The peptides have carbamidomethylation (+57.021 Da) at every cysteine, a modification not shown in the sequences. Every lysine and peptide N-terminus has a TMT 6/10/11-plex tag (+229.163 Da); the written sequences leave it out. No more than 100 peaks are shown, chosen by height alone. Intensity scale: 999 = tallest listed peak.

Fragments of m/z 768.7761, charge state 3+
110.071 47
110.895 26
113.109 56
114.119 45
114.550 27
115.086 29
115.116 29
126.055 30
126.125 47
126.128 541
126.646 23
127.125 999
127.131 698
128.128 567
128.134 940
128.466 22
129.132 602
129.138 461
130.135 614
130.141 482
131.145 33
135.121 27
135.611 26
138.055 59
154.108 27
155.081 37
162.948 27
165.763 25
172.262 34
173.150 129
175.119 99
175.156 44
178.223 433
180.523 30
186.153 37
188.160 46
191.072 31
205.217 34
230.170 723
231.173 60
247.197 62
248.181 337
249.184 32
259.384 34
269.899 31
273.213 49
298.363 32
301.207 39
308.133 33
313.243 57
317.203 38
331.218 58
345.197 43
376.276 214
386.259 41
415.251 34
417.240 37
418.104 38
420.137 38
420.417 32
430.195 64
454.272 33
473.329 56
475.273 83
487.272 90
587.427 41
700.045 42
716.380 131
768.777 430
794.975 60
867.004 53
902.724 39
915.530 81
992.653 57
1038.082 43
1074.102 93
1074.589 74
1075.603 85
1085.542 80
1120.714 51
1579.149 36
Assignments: y1 +K 376.276; y5 992.653; y6 +Q 1120.714; y12²⁺ 794.975; y14²⁺ +GS 867.004; y15²⁺ +P 915.530; b1 +T 331.218; b3 +GS 475.273; b6 +PGS 716.380; b11 1085.542; p³⁺ 768.777; tag ion 230.170; tag reporter 126.125; tag reporter 126.128; tag reporter 127.125; tag reporter 127.131; tag reporter 128.128; tag reporter 128.134; tag reporter 129.132; tag reporter 129.138; tag reporter 130.135; tag reporter 130.141; tag reporter 131.145; tag ion iso1 231.173
Candidates, best first: {"TGSPGSPSAGGVQSTAKK": 0.90}
PTMs: only the fixed ones; Molecular formula: C90[13C]12H173N24[15N]3O32; Monoisotopic mass: 2303.3054 Da; Error: +0.5 ppm; Matched intensity: 72%; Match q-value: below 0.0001; Organism: Mus musculus; Observed mass: 2303.306 Da; Stretches of unproven order: G2-S3, G5-S6, P7-G11, S14-K17

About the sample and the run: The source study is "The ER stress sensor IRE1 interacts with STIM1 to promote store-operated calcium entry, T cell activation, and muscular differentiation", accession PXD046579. Species of origin: Mus musculus. Phosphoproteomic comparison of IRE1 knockout mouse embryonic fibroblasts with knockout cells re-expressing HA-tagged IRE1, grown in 25 mM glucose medium. Biological replicates of both genotypes were TMT-labelled, pooled and analysed in a single multiplexed run after phosphopeptide enrichment. Lysis, trypsin digestion, TMT labelling, pooling, Fe-NTA phosphopeptide enrichment; nanoLC C18 180 min gradient on Orbitrap Fusion Lumos, DDA with HCD MS2 in Orbitrap. Peptides were generated by digestion with trypsin. Acquisition details: instrument Orbitrap Fusion Lumos, fragmentation HCD.